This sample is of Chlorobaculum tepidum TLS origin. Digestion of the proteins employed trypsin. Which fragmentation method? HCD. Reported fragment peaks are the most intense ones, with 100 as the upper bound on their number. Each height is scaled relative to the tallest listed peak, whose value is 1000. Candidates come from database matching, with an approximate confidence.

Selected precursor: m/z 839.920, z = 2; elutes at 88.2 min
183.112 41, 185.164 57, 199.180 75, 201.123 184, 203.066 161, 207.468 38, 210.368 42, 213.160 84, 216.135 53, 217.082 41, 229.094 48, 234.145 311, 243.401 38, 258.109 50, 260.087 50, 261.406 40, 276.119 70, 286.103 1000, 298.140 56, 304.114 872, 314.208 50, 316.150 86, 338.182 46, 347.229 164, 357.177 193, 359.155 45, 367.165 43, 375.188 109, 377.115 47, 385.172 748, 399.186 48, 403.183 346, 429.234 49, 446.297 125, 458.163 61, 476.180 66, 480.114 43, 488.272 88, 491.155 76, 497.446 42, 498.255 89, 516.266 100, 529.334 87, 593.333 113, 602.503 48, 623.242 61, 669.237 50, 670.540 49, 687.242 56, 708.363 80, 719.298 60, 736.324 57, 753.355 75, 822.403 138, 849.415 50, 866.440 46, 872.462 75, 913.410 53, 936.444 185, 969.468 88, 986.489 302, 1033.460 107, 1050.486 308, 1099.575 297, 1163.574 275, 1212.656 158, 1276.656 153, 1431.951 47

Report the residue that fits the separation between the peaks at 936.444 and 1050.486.
Difference 114.042, in line with asparagine (N) (residue mass 114.043).

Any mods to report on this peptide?
Yes, as follows: oxidation on M11.

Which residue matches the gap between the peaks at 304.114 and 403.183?
That is a gap of 99.069, so it matches valine (V) (residue mass 99.068).

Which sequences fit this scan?
- SDTVILNNNDM[+15.9949]VISK, 99%

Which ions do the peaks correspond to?
y2 234.145, y3 347.229, y4 446.297, y5 593.333, y6 708.363, y7 822.403, y8 936.444, y9 1050.486, y10 1163.574, y11 1276.656, b2 203.066, b3 304.114, b4 403.183, b5 516.266, y2-H2O 216.135, y5-CH4SO 529.334, y9-CH4SO 986.489, y9-NH3 1033.460, y10-CH4SO 1099.575, y11-CH4SO 1212.656, b3-H2O 286.103, b4-H2O 385.172, b5-H2O 498.255, a3 276.119, a4 375.188, a5 488.272, int(TV-H2O) 183.112, int(VI-CO) 185.164, int(TV) 201.123, int(VI) 213.160, int(DT) 217.082, int(NN) 229.094, int(DTV-H2O) 298.140, int(TVI) 314.208, int(DTV) 316.150, int(NDM[+15.9949]) 377.115, int(DTVI) 429.234, int(NNND) 458.163, int(NDM[+15.9949]V) 476.180, int(NNDM[+15.9949]) 491.155

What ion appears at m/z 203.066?
Assignment for m/z 203.066: b2, i.e. the first 2 residues (SD), charge 1+.

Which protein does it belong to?
Alpha oxoglutarate ferredoxin oxidoreductase, alpha subunit (CT0163, Q8KG07), residues 2 to 16.

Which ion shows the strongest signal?
m/z 286.103 represents b3-H2O, namely the first 3 residues (SDT), charge 1+ after loss of water.

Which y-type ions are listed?
y2, y3, y4, y5, y6, y7, y8, y9, y10 and y11.